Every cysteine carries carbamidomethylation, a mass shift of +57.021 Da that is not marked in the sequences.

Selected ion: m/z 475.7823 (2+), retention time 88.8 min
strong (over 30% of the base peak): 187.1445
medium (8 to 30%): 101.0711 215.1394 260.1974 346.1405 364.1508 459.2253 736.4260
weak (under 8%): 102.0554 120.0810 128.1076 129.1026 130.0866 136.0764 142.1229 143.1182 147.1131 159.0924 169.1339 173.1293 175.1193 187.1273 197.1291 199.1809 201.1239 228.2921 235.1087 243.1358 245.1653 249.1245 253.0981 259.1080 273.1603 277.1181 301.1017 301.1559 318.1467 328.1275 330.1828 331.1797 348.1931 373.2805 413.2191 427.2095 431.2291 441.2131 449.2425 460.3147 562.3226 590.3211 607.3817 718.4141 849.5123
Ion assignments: 187.1445 -> a2; 736.4260 -> y6; 346.1405 -> internal-EFS-H2O; 215.1394 -> b2; 364.1508 -> internal-EFS; 260.1974 -> y2; 147.1131 -> y1; 607.3817 -> y5; 718.4141 -> y6-H2O; 129.1026 -> y1-H2O; 120.0810 -> imm F; 460.3147 -> y4; 130.0866 -> y1-NH3; 373.2805 -> y3; 849.5123 -> y7; 277.1181 -> internal-EF; 330.1828 -> internal-FSL-H2O; 201.1239 -> internal-SL; 243.1358 -> internal-IE; 235.1087 -> internal-FS; 249.1245 -> internal-EF-CO; 102.0554 -> imm E; 173.1293 -> internal-SL-CO; 197.1291 -> b2-H2O; 348.1931 -> internal-FSL; 259.1080 -> internal-EF-H2O
Call: TIEFSLIK
Reliability: 99%
Chemical formula: C45H75N9O13
Precursor mass error: +1.7 ppm
Cleavages seen: 7 of 7
Source protein: Vitellogenin domain-containing protein (A0A8R2AMY0)
Position in protein: 431-438
Organism: Bombyx mori

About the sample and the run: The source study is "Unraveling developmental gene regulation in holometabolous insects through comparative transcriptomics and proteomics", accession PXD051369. The sample was prepared from Bombyx mori. Digest: trypsin. Instrument = Orbitrap Exploris 480; fragmentation = HCD.